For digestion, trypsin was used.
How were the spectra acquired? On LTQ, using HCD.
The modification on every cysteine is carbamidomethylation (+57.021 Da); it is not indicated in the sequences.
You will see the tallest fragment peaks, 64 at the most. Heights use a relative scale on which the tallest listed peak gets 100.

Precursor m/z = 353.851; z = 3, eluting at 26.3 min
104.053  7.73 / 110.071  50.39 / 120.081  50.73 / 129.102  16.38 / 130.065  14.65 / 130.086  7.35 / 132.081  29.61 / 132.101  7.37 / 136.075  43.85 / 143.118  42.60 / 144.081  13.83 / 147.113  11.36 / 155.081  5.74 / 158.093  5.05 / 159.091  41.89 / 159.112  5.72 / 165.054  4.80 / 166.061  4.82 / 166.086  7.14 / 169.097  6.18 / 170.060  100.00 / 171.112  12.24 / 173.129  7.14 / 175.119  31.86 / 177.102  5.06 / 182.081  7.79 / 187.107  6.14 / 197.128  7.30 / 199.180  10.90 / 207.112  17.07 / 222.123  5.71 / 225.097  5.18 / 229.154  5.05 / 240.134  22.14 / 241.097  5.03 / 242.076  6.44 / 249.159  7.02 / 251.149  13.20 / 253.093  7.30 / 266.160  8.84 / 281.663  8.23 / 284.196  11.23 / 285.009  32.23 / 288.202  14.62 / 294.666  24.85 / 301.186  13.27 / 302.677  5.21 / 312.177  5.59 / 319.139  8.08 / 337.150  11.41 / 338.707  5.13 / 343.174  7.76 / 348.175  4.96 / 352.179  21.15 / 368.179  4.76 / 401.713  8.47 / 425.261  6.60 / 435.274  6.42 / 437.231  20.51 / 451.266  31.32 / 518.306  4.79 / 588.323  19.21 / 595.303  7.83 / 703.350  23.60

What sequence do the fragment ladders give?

Precursor m/z 353.851, charge 3+, neutral mass 1058.531 Da.

y ions read from the C-terminal end; the starting point is water plus a proton (19.018):
y1 175.119: +156.101 = R
y2 288.202: +113.083 = L/I
y3 451.266: +163.064 = Y
y4 588.323: +137.057 = H
y5 703.350: +115.027 = D
Mass difference, last y ion to MH+: 356.19 = a gap, left open

Reading, N- to C-terminus: {356.19}DHYLR (unresolved stretches are given as masses). Each L may be isoleucine.

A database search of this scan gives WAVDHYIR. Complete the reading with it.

WAV weighs 356.185, for the gap of 356.19.
Peptide mass: 1058.530 Da (calculated).

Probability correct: 0.99
Matched peaks:
  110.071 H immonium
  136.075 Y immonium
  158.093 y1-NH3
  159.091 W immonium
  175.119 y1
  288.202 y2
  294.666 y4²⁺
  343.174 y5-H2O²⁺
  348.175 precursor-NH3³⁺
  352.179 y5²⁺
  401.713 y6²⁺
  437.231 y7²⁺
  451.266 y3
  588.323 y4
  703.350 y5